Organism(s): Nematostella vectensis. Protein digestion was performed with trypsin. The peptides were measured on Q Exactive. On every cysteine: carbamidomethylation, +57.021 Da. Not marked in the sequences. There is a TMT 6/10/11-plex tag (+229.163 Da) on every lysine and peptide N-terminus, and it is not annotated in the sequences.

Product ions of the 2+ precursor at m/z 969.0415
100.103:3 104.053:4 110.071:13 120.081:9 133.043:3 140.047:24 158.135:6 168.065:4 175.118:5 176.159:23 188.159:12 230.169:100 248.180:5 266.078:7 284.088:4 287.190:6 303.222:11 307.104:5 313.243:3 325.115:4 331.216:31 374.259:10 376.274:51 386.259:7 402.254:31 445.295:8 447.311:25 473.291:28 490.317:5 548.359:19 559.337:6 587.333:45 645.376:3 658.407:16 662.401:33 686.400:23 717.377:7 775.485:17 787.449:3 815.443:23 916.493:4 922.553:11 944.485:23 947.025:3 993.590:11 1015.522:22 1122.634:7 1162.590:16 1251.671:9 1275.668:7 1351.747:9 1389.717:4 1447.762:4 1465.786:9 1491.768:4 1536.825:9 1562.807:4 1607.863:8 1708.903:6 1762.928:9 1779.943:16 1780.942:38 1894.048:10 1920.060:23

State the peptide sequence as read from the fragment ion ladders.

Precursor: m/z 969.0415; charge: 2+; neutral mass: 1936.068 Da.

The y series goes from the C-terminus, and its starting value is water plus a proton (19.018):
y1 376.274: +357.256 = K(+229.16)
y2 447.311: +71.037 = A
y3 548.359: +101.048 = T
y4 662.401: +114.042 = N
y5 775.485: +113.084 = L/I
y6 922.553: +147.068 = F
y7 993.590: +71.037 = A
y8 1122.634: +129.044 = E
y9 1251.671: +129.037 = E
From the final y ion to the full peptide (MH+): 685.40 = residues left unassigned

Beginning at a proton (1.007), read the b ions from the N-terminus:
b1 331.216: +330.209 = T with the terminal +229.16
b2 402.254: +71.038 = A
b3 473.291: +71.037 = A
b4 587.333: +114.042 = N
b5 686.400: +99.067 = V
b6 815.443: +129.043 = E
b7 944.485: +129.042 = E
b8 1015.522: +71.037 = A
b9 1162.590: +147.068 = F
b10 1275.668: +113.078 = L/I
b11 1389.717: +114.049 = N
Gap from the last b ion to MH+ - H2O: 529.35 = residues left unassigned

The peptide assignment is TAANVEEAFINTAK, for which the calculated mass is 1936.067 Da. The steps do not tell L from I, so the letters chosen there are not shown by the ladders.

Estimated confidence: 99%
Peak assignments:
120.081,imm. F
230.169,intact tag
303.222,a1
331.216,b1
374.259,a2
376.274,y1
402.254,b2
445.295,a3
447.311,y2
473.291,b3
548.359,y3
559.337,a4
587.333,b4
645.376,y4-17
658.407,a5
662.401,y4
686.400,b5
775.485,y5
787.449,a6
815.443,b6
916.493,a7
922.553,y6
944.485,b7
993.590,y7
1015.522,b8
1122.634,y8
1162.590,b9
1251.671,y9
1275.668,b10
1389.717,b11
1447.762,y11-17